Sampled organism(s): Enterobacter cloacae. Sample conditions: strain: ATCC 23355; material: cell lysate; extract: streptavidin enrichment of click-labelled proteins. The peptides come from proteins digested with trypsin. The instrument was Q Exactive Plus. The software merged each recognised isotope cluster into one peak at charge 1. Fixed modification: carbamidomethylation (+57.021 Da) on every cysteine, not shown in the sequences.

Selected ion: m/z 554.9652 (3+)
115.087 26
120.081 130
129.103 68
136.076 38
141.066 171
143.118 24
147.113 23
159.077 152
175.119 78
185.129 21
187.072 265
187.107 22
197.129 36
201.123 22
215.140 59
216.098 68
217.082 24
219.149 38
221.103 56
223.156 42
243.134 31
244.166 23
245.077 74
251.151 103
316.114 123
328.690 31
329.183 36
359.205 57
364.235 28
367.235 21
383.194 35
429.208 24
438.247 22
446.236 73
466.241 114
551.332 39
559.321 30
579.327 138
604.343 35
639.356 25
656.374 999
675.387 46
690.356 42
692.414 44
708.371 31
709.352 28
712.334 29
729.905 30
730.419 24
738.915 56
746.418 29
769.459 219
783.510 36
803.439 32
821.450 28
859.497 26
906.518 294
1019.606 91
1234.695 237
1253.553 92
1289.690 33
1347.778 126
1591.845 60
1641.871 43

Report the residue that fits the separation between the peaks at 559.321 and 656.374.
The residue matching the gap of 97.053 is proline (P), residue mass 97.053.

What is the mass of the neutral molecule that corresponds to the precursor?
1661.874 Da. Working: subtract the proton mass 1.00728 from the m/z, then multiply by 3.

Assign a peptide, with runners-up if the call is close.
ADELSQIHIPLSPSR
Assignment confidence: 0.99

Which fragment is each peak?
656.374  y6+
906.518  y8+
187.072  b2+
1234.695  y11+
769.459  y7+
159.077  a2+
1347.778  y12+
316.114  b3+
466.241  internal SQIH
251.151  internal IH
1019.606  y9+
175.119  y1+
245.077  internal DE
446.236  y4+
216.098  internal SQ
1591.845  y14+
215.140  internal EL-CO
359.205  y3+
738.915  y13++
223.156  internal IH-CO
329.183  internal LSQ
243.134  internal EL
328.690  y6++
729.905  y13-H2O++
559.321  y5+
364.235  internal IHI
429.208  y4-NH3+
217.082  internal DE-CO
201.123  internal LS

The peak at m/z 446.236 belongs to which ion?
Assignment for m/z 446.236: y4+, i.e. the last 4 residues (SPSR), charge 1+.

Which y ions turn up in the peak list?
y1, y3, y4, y5, y6, y7, y8, y9, y11, y12, y13 and y14.